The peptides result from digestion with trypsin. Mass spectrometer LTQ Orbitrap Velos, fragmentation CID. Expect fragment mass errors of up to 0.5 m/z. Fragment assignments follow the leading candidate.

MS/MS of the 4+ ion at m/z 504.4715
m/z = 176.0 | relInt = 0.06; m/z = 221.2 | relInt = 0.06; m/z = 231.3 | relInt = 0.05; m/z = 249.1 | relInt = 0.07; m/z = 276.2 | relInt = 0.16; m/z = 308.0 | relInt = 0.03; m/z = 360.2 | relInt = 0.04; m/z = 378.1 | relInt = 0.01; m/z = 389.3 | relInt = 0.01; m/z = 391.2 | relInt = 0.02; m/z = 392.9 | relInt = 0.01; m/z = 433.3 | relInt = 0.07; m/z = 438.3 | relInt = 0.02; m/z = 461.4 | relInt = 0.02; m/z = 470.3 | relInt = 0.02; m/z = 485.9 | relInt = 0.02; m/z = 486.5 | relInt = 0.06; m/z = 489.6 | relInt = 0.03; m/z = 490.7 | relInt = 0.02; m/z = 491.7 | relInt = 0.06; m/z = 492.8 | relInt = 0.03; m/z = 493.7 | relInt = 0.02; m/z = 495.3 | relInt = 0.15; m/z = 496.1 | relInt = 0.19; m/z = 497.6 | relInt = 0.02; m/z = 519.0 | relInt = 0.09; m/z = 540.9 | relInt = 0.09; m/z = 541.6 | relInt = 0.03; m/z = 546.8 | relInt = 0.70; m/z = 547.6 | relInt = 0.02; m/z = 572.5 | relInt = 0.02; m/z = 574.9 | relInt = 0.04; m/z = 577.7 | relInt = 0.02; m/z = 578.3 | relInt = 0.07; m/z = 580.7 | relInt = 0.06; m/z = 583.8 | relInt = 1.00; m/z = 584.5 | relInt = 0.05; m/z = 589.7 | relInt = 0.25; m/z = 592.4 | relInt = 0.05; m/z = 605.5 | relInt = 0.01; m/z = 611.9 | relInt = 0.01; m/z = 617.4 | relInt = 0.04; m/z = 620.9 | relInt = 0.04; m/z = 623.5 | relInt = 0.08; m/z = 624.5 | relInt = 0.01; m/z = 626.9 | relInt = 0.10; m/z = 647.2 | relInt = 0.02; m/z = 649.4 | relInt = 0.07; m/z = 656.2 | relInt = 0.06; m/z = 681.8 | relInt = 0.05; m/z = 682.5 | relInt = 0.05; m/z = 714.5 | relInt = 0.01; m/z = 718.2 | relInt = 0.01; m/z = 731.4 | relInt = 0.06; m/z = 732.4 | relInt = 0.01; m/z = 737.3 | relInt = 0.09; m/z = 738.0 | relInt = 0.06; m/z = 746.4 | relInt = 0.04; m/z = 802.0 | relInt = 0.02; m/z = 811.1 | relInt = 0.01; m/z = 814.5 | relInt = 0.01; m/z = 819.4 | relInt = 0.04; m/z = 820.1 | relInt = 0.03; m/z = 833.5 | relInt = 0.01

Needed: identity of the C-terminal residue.
Arginine, symbol R.

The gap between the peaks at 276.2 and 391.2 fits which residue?
With a residue mass of 115.0, aspartate (D) matches the gap of 115.0.

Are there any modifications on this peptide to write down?
The answer is no.

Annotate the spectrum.
y2: 276.2
y3: 391.2
y5: 656.2
y9²⁺: 592.4
y10²⁺: 649.4
y13²⁺: 819.4
y13³⁺: 546.8
y14³⁺: 589.7
y15³⁺: 623.5
b2: 249.1
b3-H2O: 360.2
y8²⁺ or y4: 519.0

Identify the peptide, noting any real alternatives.
FTEPNENFDHQHQDTR
How sure: 0.99
Not ruled out: none

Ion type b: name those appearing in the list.
b2.

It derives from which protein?
Peptide hydrolase (BN1723_009103, A0A0G4KLM0), residues 343 to 358; it is shared, with other genes numbering 4.

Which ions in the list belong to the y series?
y2, y3, y5, y9, y10, y13, y14 and y15.

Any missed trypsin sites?
None present.